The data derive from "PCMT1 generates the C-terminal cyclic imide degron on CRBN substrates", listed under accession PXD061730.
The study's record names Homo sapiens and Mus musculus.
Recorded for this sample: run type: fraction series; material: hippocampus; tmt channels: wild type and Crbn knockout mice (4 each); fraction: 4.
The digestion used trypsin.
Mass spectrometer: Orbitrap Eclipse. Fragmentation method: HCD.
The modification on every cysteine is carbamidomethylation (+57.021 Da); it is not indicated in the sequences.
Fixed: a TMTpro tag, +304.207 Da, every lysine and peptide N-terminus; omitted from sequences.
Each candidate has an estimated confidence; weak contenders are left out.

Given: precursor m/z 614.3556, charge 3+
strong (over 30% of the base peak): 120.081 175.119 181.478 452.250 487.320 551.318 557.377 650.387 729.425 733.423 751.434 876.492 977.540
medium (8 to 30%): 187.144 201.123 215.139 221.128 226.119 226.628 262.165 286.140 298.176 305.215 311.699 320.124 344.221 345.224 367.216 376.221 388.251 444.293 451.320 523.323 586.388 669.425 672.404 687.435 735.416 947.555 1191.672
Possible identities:
  M[Oxidation]VVTLTFGDIVAVR | secure
Modified residues: oxidation on M1; Chemical formula: C77[13C]7H142N18[15N]2O23S; Calculated monoisotopic mass: 1840.0453 Da; Bond coverage: 12 of 13; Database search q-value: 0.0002; Protein: Fatty acid-binding protein, brain (Fabp7, P51880); Residues: 114-127; Taxon: Mus musculus; Residues the ladder does not order: A12-V13
Interpreted peaks:
120.081 → imm(F)
175.119 → y1
187.144 → internal TL-CO
201.123 → internal VT
215.139 → internal TL
286.140 → internal GDI
305.215 → tag ion
320.124 → internal FGD
345.224 → y3
444.293 → y4
452.250 → b1
487.320 → b2-CH4SO
523.323 → a2
551.318 → b2
557.377 → y5
586.388 → b3-CH4SO
650.387 → b3
672.404 → y6
687.435 → b4-CH4SO
729.425 → y7
733.423 → b4-H2O
751.434 → b4
876.492 → y8
947.555 → b6-H2O
977.540 → y9
1191.672 → y11